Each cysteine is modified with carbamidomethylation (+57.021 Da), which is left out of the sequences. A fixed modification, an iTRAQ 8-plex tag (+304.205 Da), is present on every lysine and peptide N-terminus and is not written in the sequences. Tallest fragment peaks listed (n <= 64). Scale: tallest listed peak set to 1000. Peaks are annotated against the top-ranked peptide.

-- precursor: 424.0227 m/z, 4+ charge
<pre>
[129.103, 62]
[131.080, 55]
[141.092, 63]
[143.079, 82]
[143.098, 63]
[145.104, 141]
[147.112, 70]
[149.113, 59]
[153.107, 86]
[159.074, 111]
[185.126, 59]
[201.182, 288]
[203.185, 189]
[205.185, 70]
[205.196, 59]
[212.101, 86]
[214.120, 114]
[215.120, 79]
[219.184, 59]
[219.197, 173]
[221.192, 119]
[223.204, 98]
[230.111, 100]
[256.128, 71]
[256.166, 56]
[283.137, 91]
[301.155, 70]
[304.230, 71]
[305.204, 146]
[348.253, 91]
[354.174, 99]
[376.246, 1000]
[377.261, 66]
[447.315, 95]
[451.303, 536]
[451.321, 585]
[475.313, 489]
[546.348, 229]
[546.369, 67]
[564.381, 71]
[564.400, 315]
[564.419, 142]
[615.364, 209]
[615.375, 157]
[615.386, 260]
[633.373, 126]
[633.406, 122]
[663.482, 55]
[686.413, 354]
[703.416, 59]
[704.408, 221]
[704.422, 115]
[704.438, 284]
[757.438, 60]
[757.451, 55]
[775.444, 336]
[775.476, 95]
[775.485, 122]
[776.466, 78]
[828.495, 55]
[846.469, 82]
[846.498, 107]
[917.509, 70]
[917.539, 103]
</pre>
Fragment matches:
451.321,y1
564.400,y2
663.482,y3
376.246,b1
475.313,b2
546.348,b3
704.422,b5
775.476,b6
846.498,b7
917.539,b8
451.303,y6-NH3++
615.375,b4-H2O
686.413,b5-H2O
757.451,b6-H2O
828.495,b7-H2O
348.253,a1
447.315,a2
143.079,internal AA
185.126,internal AL
212.101,internal ASA-H2O
214.120,internal AAA
230.111,internal ASA
256.166,internal AAL
Ranked matches:
1) AVASAAAALVLK - 0.99
Formula: C63[13C]14H137N19[15N]2O20; Precursor mass error: -8.4 ppm; Intensity explained: 51%; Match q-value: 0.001; Source protein: Talin 1 (TLN1, A0ABI7X3Y4); Observed mass: 1692.062 Da; Residues whose order the peaks leave open: S4-A5

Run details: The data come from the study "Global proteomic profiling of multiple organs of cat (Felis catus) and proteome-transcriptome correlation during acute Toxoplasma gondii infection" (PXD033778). Sample species: Felis catus. Sample conditions: time: 7 days post-infection. Digestion was done with trypsin. MS used: TripleTOF 5600.